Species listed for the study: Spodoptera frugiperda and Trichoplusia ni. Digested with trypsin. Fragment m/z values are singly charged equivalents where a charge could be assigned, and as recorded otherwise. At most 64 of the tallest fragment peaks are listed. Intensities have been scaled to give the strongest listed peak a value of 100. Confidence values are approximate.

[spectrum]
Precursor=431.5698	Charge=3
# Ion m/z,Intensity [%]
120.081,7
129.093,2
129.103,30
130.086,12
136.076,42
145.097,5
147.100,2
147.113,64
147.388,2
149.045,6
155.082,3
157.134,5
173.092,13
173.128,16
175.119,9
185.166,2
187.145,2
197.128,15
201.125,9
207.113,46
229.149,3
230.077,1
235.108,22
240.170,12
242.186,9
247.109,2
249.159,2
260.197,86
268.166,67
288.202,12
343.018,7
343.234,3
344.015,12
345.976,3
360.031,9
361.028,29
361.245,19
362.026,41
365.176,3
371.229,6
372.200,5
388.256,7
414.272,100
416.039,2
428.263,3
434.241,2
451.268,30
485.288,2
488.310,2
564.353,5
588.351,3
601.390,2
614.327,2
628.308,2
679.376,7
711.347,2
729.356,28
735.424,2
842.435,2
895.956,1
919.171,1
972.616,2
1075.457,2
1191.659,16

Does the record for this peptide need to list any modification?
None to report.

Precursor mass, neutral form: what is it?
Using (m/z − 1.00728) × 3, the mass is 1291.688 Da.

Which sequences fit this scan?
TNRIEDIYLR
How sure: very high, 99%
Could also be: none close

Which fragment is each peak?
| m/z | ion |
|---|---|
| 136.08 | Imm-Y |
| 175.12 | y1 |
| 288.20 | y2 |
| 365.18 | b6++ |
| 372.20 | b3 |
| 434.24 | y3-NH3 |
| 451.27 | y3 |
| 485.29 | b4 |
| 564.35 | y4 |
| 614.33 | b5 |
| 679.38 | y5 |
| 711.35 | b6-H2O |
| 729.36 | b6 |
| 842.44 | b7 |
| 1191.66 | y9 |

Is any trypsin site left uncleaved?
Cleavage did not occur after R3; the total is 1.

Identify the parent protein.
Inactive pancreatic lipase-related protein 1-like isoform X1 (LOC113497303, A0A7E5VWW1, Trichoplusia ni), residues 39 to 48.

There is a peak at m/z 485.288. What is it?
Ion: b4. m/z: 485.288. Corresponds to the first 4 residues (TNRI), charge 1+.

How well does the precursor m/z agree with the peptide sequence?
The calculated m/z comes out at 431.5701, for an error of -0.7 ppm.